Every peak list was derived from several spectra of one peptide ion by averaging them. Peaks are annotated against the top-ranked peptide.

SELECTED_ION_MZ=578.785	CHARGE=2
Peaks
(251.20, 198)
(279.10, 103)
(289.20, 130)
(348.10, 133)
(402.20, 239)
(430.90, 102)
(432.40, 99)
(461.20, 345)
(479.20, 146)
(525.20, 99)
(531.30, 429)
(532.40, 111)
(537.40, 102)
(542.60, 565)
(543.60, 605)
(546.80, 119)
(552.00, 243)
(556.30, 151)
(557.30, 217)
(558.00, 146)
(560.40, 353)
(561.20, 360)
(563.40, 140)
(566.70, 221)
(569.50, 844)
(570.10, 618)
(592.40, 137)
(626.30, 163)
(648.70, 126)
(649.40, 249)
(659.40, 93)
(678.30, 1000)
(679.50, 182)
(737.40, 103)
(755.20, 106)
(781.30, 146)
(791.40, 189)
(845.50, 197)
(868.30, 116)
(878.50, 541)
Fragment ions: 289.20 = y2 +NR, 402.20 = y3 +I, 531.30 = y4 +E, 678.30 = y5 +F, 791.40 = y6 +L, 878.50 = y7 +S, 279.10 = b2 +DY, 479.20 = b4 +SL, 626.30 = b5 +F, 755.20 = b6 +E, 868.30 = b7 +I, 348.10 = b3-H2O, 461.20 = b4-H2O, 737.40 = b6-H2O, 251.20 = a2, 569.50 = p-H2O(2+), 532.40 = y4 isotope
Candidate: DYSLFEINR
Estimated probability: 99%
Intensity explained: 48% | Stretches of unproven order: D1-Y2, N8-R9

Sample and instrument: Species sampled: Schizosaccharomyces pombe. The peptide ions were fragmented by CID. Low-resolution MS/MS; allow 0.5 m/z on fragment masses.